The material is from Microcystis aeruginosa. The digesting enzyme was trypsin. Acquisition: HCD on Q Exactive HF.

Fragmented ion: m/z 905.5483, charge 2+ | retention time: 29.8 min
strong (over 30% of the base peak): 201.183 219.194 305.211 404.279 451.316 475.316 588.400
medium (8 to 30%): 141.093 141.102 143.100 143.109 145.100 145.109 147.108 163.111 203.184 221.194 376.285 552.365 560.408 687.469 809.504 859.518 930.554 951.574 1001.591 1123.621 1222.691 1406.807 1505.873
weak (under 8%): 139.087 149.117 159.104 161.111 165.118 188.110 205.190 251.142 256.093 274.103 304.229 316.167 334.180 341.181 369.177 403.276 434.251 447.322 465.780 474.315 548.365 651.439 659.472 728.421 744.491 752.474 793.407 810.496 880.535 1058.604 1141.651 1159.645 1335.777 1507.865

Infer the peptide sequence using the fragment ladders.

The precursor sits at m/z 905.5483 with charge 2+, so the neutral mass is 1809.082 Da.

y-ion ladder, read starting at the C-terminus, from H2O plus a proton (19.018):
y1 451.316: +432.298 = K(+304.21)
y2 552.365: +101.049 = T
y3 651.439: +99.074 = V
y4 752.474: +101.035 = T
y5 809.504: +57.030 = G
y6 880.535: +71.031 = A
y7 951.574: +71.039 = A
y9 1123.621: +172.047 = maybe D + G; order not shown
y10 1222.691: +99.070 = V
y11 1335.777: +113.086 = L/I
y12 1406.807: +71.030 = A
From the final y ion to the full peptide (MH+): 403.28 = V with the terminal +304.21

b series, read from the N-terminus, starting from a proton (1.007):
b1 404.279: +403.272 = V with the terminal +304.21
b2 475.316: +71.037 = A
b3 588.400: +113.084 = L/I
b4 687.469: +99.069 = V
b5 744.491: +57.022 = G
b6 859.518: +115.027 = D
b7 930.554: +71.036 = A
b8 1001.591: +71.037 = A
b9 1058.604: +57.013 = G
b10 1159.645: +101.041 = T
Remaining mass between the last b ion and MH+ - H2O: 632.43 = a gap (residues unknown)

The peptide in the match is [iTRAQ8plex]-VALVGDAAGTVTK[iTRAQ8plex], at 1809.082 Da by calculation. These steps cannot tell L from I.

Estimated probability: 0.99
Identified fragments: 305.211 = cleaved tag, 376.285 = a1, 404.279 = b1, 447.322 = a2, 451.316 = y1, 475.316 = b2, 552.365 = y2, 560.408 = a3, 588.400 = b3, 651.439 = y3, 659.472 = a4, 687.469 = b4, 744.491 = b5, 752.474 = y4, 809.504 = y5, 859.518 = b6, 880.535 = y6, 930.554 = b7, 951.574 = y7, 1001.591 = b8, 1058.604 = b9, 1123.621 = y9, 1141.651 = b10-H2O, 1159.645 = b10, 1222.691 = y10, 1335.777 = y11, 1406.807 = y12